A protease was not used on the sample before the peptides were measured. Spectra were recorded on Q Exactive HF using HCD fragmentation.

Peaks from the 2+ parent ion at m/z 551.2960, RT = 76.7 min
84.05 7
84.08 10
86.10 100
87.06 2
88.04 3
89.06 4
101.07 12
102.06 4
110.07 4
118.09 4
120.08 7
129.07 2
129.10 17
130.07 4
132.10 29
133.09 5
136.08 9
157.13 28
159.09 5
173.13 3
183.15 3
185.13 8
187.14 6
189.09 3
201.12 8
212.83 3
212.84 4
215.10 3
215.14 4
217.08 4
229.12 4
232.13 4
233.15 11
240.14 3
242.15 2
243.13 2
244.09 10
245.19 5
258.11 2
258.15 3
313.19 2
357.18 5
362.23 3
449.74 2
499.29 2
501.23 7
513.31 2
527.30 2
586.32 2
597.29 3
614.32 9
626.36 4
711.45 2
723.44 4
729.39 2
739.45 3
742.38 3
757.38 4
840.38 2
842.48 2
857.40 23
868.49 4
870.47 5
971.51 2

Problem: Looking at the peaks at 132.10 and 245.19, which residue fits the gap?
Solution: Here the gap is 113.09, a match for leucine or isoleucine (L/I) with its residue mass of 113.08.

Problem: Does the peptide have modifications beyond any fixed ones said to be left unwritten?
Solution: Modifications to report: none.

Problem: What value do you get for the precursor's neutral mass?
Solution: 1100.577 Da, found by subtracting 1.00728 from the m/z and multiplying the difference by 2.

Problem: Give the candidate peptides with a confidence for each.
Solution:
* KENEIQDLL, probability 99%

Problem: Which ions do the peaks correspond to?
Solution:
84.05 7 imm. E-H2O
84.08 10 imm. K-NH3
86.10 100 imm. L/I
87.06 2 imm. N
88.04 3 imm. D
89.06 4 unknown
101.07 12 imm. Q
102.06 4 imm. E
110.07 4 unknown
118.09 4 unknown
120.08 7 unknown
129.07 2 unknown
129.10 17 unknown
130.07 4 unknown
132.10 29 y1+
133.09 5 unknown
136.08 9 unknown
157.13 28 unknown
159.09 5 unknown
173.13 3 unknown
183.15 3 unknown
185.13 8 unknown
187.14 6 unknown
189.09 3 unknown
201.12 8 internal DL-CO
212.83 3 unknown
212.84 4 unknown
215.10 3 unknown
215.14 4 internal EI-CO
217.08 4 unknown
229.12 4 internal DL
232.13 4 unknown
233.15 11 unknown
240.14 3 b2-H2O+
242.15 2 internal IQ
243.13 2 internal EI
244.09 10 internal EN
245.19 5 y2+
258.11 2 unknown
258.15 3 b2+
313.19 2 unknown
357.18 5 internal NEI
362.23 3 unknown
449.74 2 unknown
499.29 2 unknown
501.23 7 b4+
513.31 2 unknown
527.30 2 unknown
586.32 2 a5+
597.29 3 b5-NH3+
614.32 9 b5+
626.36 4 unknown
711.45 2 unknown
723.44 4 unknown
729.39 2 unknown
739.45 3 unknown
742.38 3 b6+
757.38 4 unknown
840.38 2 b7-NH3+
842.48 2 unknown
857.40 23 b7+
868.49 4 unknown
870.47 5 unknown
971.51 2 unknown
Probable second peptide in the scan: RLQEVIETL, charge 2, m/z 550.82; its peaks: 233.15 is y2+ | 527.30 is b4+ | 626.36 is b5+ | 739.45 is b6+ | 868.49 is b7+